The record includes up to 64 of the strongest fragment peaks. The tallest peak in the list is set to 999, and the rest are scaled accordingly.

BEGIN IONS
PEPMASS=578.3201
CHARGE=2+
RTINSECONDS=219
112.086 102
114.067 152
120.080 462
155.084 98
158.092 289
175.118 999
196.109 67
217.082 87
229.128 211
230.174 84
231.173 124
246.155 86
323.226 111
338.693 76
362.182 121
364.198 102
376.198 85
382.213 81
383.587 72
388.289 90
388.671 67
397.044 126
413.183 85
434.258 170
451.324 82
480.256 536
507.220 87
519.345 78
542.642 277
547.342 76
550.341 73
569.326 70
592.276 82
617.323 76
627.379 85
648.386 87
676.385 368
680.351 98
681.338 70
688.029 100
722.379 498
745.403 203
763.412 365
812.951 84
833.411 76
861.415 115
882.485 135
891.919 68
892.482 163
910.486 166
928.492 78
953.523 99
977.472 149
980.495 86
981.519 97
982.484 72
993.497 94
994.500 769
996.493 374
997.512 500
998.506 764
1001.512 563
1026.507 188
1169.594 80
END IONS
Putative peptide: [TMTpro]-EIESFAR
Confidence in the match: 0.98
PTMs: a TMTpro tag on the N-terminus
Elemental formula: C45[13C]7H83N11[15N]2O16
Precursor mass error: +0.0 ppm
Intensity explained: 46%
Bond coverage: 6 of 6
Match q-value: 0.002
Protein: Glutathione peroxidase 7 (GPX7, Q96SL4)
Position in protein: 99-105
Organism: Homo sapiens
Measured neutral mass: 1154.626 Da
Stretches of unproven order: none
Ion assignments: 112.086 immonium R-NH3, 120.080 immonium F, 158.092 y1-NH3, 175.118 y1, 217.082 internal-ES, 229.128 y2-NH3, 246.155 y2, 376.198 y3-NH3, 434.258 b1, 480.256 y4, 519.345 a2, 547.342 b2, 569.326 p-H2O++, 592.276 y5-NH3, 648.386 a3, 676.385 b3, 722.379 y6, 745.403 b4-H2O, 763.412 b4, 882.485 a5, 892.482 b5-H2O, 910.486 b5, 953.523 a6, 981.519 b6

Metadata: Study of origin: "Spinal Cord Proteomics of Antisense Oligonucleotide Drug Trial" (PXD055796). Sample from Homo sapiens. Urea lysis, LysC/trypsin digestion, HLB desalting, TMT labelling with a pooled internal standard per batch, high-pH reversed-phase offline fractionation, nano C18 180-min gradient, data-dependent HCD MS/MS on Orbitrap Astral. Recorded for this sample: run type: fraction series; material: spinal cord tissue; extract: high-pH reversed-phase peptide fraction; fraction: 55. The proteins underwent trypsin digestion. Acquisition: HCD on Orbitrap Astral.